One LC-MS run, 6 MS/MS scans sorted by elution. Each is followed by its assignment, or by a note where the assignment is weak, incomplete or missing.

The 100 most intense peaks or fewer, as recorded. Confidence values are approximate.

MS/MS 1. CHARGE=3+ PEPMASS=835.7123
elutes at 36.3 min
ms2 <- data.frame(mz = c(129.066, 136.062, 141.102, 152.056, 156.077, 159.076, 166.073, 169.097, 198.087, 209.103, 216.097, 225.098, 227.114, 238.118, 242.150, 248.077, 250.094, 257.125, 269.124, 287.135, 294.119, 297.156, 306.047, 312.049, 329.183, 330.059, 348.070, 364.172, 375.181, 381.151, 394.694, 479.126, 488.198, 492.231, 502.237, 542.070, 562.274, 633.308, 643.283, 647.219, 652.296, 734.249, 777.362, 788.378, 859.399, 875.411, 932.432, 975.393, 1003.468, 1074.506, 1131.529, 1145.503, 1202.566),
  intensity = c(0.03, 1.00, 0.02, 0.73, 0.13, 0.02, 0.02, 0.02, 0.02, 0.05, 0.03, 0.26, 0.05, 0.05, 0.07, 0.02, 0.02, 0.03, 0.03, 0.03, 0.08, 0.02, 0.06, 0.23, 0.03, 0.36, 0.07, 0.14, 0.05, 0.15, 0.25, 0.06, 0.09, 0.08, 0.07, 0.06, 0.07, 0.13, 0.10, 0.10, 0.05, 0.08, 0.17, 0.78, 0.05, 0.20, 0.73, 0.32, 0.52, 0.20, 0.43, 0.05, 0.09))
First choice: SHSS(+79.97)PASLQLGTGAGAAGSPAQQHAH
Estimated confidence: tentative
Competing matches: SHS(+79.97)SPASLQLGTGAGAAGSPAQQHAH (tentative)
Too few site-determining ions to place the modification firmly.
Source protein: WW domain-containing transcription regulator protein 1 (WWTR1, Q9GZV5)
Protein's organism: Homo sapiens
Measured neutral mass: 2504.115 Da
Fragment assignments, assuming the first:
internal GA	129.066
internal PA-CO	141.102
y1	156.077
internal AS	159.076
internal PA	169.097
internal GTG-H2O	198.087
y2-H2O	209.103
internal GTG	216.097
b2	225.098
y2	227.114
internal LQ	242.150
internal QQ	257.125
internal GTGA	287.135
b3-H2O	294.119
internal PAQ	297.156
internal SLQ	329.183
y3	364.172
b8-H3PO4^2	375.181
b4-H3PO4	381.151
y7^2	394.694
b4	479.126
b9^2	488.198
y4	492.231
y10^2	502.237
internal PAQQH	562.274
internal PAQQHA	633.308
b13-H2O^2	643.283
b6	647.219
b7	734.249
y7	788.378
y8	875.411
y9	932.432
b9	975.393
y10	1003.468
y11	1074.506
y12	1131.529
b11	1145.503
y13	1202.566

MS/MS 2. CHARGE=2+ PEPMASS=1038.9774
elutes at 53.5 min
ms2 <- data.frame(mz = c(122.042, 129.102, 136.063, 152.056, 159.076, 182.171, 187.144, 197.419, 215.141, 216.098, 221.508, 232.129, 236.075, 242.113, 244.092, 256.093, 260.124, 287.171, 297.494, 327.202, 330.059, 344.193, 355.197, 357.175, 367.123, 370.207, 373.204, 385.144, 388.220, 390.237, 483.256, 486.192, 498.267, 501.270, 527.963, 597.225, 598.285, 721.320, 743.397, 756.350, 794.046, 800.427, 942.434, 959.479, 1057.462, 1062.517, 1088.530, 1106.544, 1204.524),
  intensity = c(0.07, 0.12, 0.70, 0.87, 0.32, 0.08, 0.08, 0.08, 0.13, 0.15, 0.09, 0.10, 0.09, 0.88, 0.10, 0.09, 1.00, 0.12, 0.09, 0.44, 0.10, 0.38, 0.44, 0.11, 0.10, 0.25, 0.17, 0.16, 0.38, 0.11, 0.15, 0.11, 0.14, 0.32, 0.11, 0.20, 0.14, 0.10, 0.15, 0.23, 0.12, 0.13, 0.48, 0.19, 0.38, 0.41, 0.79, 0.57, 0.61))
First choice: TGTLQDGTVFDTNIQTS(+79.97)AK
Estimated confidence: firm
Monoisotopic mass: 2075.9412 Da
Share of listed intensity explained: 59%
Cleavages seen: 9 of 18
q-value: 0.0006
Source protein: Peptidyl-prolyl cis-trans isomerase FKBP3 (FKBP3, Q00688)
Protein's organism: Homo sapiens
Measured neutral mass: 2075.940 Da
Peptide ends: one end was not made by the enzyme
Fragment assignments:
y1-H2O	129.102
b2	159.076
internal TL-CO	187.144
internal TL	215.141
internal TN	216.098
a3	232.129
b3-H2O	242.113
internal QD	244.092
b3	260.124
y3-H3PO4	287.171
b4-H2O	355.197
internal LQD	357.175
b4	373.204
y3	385.144
y4-H3PO4	388.220
b5-H2O	483.256
y4	486.192
b5	501.270
y5-NH3	597.225
b6-H2O	598.285
y7-H3PO4	743.397
b8-H2O	756.350
y8	942.434
y9-H3PO4	959.479
y9	1057.462
y10-H3PO4	1106.544
y10	1204.524

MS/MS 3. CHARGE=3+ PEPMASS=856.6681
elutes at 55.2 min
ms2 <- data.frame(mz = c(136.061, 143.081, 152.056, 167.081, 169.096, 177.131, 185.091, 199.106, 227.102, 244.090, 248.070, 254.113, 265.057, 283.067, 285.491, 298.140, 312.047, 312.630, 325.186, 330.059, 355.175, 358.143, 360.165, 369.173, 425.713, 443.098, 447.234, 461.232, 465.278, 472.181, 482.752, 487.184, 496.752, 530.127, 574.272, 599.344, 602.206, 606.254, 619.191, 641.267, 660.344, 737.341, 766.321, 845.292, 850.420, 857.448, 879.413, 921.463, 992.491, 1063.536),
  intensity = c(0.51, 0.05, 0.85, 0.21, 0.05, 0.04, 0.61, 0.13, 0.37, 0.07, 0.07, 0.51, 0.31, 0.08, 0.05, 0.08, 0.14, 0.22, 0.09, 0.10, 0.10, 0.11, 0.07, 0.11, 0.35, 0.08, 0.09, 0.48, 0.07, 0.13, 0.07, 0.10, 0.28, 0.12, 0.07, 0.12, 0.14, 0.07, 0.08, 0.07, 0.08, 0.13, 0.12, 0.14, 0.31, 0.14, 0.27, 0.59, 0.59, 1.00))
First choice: AAPQC(+57.02)HTLLAPEMEDNEMSC(+57.02)S(+79.97)P
Estimated confidence: good
Monoisotopic mass: 2566.9838 Da
Share of listed intensity explained: 39%
Cleavages seen: 8 of 21
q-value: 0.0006
Source protein: tRNA (cytidine(32)/guanosine(34)-2'-O)-methyltransferase (FTSJ1, Q9UET6)
Protein's organism: Homo sapiens
Measured neutral mass: 2566.982 Da
Peptide ends: one end was not made by the enzyme
Fragment assignments:
b2	143.081
y2-H3PO4	185.091
y2-H2O	265.057
y2	283.067
internal APE	298.140
internal PEM	358.143
y3	443.098
internal HTLL	465.278
internal PEME	487.184
b9^2	496.752
y4	530.127
internal PEMED	602.206
internal PQC(+57.02)HTL	737.341
b7	766.321
b8	879.413
b9	992.491
b10	1063.536

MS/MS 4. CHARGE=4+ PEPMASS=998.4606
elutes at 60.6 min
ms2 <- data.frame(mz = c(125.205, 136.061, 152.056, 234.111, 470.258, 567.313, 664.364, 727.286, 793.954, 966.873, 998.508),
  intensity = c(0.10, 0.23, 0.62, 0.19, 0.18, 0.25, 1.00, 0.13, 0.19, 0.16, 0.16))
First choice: TEC(+57.02)QAHPGPSS(+79.97)PC(+57.02)AQQLPVSSLFQGPENLQPPPPEK as its M+1 isotope
Estimated confidence: speculative
Competing matches: TEC(+57.02)QAHPGPS(+79.97)SPC(+57.02)AQQLPVSSLFQGPENLQPPPPEK as its M+1 isotope (speculative); TEC(+57.02)QAHPGPSSPC(+57.02)AQQLPVS(+79.97)SLFQGPENLQPPPPEK as its M+1 isotope (speculative); TEC(+57.02)QAHPGPSSPC(+57.02)AQQLPVSS(+79.97)LFQGPENLQPPPPEK as its M+1 isotope (speculative)
Too few site-determining ions to place the modification firmly.
Measured neutral mass: 3989.813 Da (M+1 peak)
Fragment assignments, assuming the first:
y4	470.258
y5	567.313
y6	664.364
b6	727.286

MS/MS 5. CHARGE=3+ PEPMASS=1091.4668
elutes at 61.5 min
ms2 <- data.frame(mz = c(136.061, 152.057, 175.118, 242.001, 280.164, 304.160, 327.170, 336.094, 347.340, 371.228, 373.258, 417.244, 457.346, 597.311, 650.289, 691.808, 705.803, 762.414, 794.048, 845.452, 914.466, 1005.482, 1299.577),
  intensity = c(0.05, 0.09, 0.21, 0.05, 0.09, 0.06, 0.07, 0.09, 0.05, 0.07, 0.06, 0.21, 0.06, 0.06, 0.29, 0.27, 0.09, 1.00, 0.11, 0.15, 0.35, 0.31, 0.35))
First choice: VSGTLDT(+79.97)PEKTVDSQGPT(+79.97)PVC(+57.02)T(+79.97)PTFLER
Estimated confidence: speculative
Competing matches: VSGTLDT(+79.97)PEKTVDS(+79.97)QGPTPVC(+57.02)T(+79.97)PTFLER (speculative); VSGTLDTPEKTVDS(+79.97)QGPT(+79.97)PVC(+57.02)T(+79.97)PTFLER (speculative); VS(+79.97)GTLDTPEKTVDSQGPT(+79.97)PVC(+57.02)T(+79.97)PTFLER (speculative)
Too few site-determining ions to place the modification firmly.
Measured neutral mass: 3271.379 Da
Fragment assignments, assuming the first:
y1	175.118
y2	304.160
internal GPT(+79.97)	336.094
y3	417.244
y10^2	650.289
y11-H3PO4^2	691.808
y6	762.414
y7-H3PO4	845.452
y8-H3PO4	1005.482
y10	1299.577

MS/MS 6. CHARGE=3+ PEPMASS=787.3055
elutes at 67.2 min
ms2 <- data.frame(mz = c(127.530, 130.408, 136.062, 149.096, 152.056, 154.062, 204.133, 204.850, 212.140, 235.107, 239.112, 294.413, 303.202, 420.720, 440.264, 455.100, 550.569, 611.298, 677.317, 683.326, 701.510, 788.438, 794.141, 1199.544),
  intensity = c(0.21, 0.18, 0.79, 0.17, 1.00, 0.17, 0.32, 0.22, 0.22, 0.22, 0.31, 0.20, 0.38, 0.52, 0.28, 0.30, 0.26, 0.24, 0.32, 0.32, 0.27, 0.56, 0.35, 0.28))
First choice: HTFS(+79.97)GVAS(+79.97)VES(+79.97)SSGEAFHVGK
Estimated confidence: speculative
Competing matches: HTFS(+79.97)GVASVES(+79.97)SS(+79.97)GEAFHVGK (speculative); HTFS(+79.97)GVAS(+79.97)VESSS(+79.97)GEAFHVGK (speculative); HTFS(+79.97)GVASVES(+79.97)S(+79.97)SGEAFHVGK (speculative)
Too few site-determining ions to place the modification firmly.
Measured neutral mass: 2358.895 Da
Fragment assignments, assuming the first:
y2	204.133
b2	239.112
y3	303.202
y4	440.264
b6-H3PO4	611.298

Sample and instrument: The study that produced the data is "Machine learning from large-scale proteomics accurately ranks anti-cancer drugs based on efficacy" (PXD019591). Organism: Homo sapiens. Conditions of this sample: material: cancer cell line. The proteins underwent trypsin digestion. Measured on Q Exactive Plus.